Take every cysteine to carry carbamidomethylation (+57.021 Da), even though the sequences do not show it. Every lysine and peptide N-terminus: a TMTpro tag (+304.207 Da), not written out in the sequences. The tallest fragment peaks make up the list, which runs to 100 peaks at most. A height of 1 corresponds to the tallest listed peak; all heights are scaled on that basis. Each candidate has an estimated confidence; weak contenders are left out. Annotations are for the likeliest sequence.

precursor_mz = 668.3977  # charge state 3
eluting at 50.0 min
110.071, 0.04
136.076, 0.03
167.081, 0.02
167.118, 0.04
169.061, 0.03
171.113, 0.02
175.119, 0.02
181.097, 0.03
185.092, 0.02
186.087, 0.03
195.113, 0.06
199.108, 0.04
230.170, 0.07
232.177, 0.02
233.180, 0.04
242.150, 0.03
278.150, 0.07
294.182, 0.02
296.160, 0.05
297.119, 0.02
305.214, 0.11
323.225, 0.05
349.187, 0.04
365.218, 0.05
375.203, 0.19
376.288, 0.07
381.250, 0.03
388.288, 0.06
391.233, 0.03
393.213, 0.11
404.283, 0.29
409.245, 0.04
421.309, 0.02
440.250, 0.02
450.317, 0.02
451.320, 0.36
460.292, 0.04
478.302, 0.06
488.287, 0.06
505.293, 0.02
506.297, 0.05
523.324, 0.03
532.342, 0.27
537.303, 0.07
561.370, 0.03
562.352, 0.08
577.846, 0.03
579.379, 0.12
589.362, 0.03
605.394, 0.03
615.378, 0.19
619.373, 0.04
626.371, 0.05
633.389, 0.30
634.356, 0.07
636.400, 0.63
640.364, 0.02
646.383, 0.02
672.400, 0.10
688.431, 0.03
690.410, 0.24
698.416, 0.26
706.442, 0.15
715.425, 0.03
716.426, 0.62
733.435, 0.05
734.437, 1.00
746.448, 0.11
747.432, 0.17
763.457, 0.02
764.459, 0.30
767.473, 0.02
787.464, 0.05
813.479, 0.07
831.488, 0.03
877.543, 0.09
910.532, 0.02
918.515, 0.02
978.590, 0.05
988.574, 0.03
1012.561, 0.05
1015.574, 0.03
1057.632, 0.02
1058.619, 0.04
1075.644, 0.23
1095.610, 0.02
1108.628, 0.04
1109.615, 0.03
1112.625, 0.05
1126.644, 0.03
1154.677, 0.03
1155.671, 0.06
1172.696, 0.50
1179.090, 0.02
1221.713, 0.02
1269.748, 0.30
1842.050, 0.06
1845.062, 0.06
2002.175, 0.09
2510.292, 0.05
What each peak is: 451.320 [y1+ +K], 579.379 [y2+ +Q], 636.400 [y3+ +G], 764.459 [y4+ +Q], 877.543 [y5+ +I], 978.590 [y6+ +T], 1075.644 [y7+ +P], 1172.696 [y8+ +P], 1269.748 [y9+ +P], 404.283 [b1+ +V], 532.342 [b2+ +Q], 633.389 [b3+ +T], 734.437 [b4+ +T], 831.488 [b5+ +P], 1126.644 [b8+ +PPT], 561.370 [y2-H2O+], 562.352 [y2-NH3+], 619.373 [y3-NH3+], 746.448 [y4-H2O+], 747.432 [y4-NH3+], 1057.632 [y7-H2O+], 1058.619 [y7-NH3+], 1154.677 [y8-H2O+], 1155.671 [y8-NH3+], 577.846 [y8-H2O++], 626.371 [y9-H2O++], 615.378 [b3-H2O+], 716.426 [b4-H2O+], 813.479 [b5-H2O+], 910.532 [b6-H2O+], 1108.628 [b8-H2O+], 1109.615 [b8-NH3+], 1221.713 [b9-H2O+], 376.288 [a1+], 605.394 [a3+], 706.442 [a4+], 167.118 [PP-CO internal], 171.113 [TP-CO internal], 181.097 [TP-H2O internal], 186.087 [QG internal], 195.113 [PP internal], 199.108 [TP internal], 242.150 [IQ internal], 278.150 [TPP-H2O internal], 296.160 [TPP internal], 393.213 [TPPP internal], 409.245 [PPTI internal], 440.250 [PTIQ internal], 506.297 [PPPTI internal], 537.303 [PPTIQ internal], 634.356 [PPPTIQ internal], 305.214 [cleaved tag]
Possible sequences: {"VQTTPPPTIQGQK": "99%"}
Elemental formula: C77[13C]14H153N19[15N]4O26
Monoisotopic mass: 2002.1708 Da
Precursor error: +0.2 ppm
Explained intensity: 75%
Backbone bonds with an ion: 12 of 12

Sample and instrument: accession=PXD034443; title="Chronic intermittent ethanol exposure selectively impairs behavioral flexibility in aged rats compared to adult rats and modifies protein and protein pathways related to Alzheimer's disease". Taxonomy: Rattus norvegicus. Proteolysis was carried out with trypsin. Run on Q Exactive HF.